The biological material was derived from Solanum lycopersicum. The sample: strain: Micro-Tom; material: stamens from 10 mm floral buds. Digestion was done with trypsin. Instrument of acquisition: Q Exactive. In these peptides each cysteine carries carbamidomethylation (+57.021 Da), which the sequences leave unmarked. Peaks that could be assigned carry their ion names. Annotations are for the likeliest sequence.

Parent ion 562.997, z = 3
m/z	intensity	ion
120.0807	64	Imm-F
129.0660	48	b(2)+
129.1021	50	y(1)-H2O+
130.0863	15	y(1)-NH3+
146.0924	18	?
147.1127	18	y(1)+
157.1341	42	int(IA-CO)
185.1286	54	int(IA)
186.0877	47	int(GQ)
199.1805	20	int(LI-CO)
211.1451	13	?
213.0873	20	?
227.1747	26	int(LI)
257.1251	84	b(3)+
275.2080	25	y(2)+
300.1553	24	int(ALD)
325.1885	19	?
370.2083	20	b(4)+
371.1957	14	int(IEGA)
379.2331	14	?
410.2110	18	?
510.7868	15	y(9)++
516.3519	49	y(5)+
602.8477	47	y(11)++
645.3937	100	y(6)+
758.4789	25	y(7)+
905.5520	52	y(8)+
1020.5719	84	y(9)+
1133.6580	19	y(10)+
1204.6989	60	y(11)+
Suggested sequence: AGQLIALDFIEGAIKK
Probability correct: 99%
Modifications: none; Formula: C78H131N19O22; Calculated monoisotopic mass: 1685.9716 Da; Bond coverage: 12 of 15; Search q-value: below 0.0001; Measured neutral mass: 1685.969 Da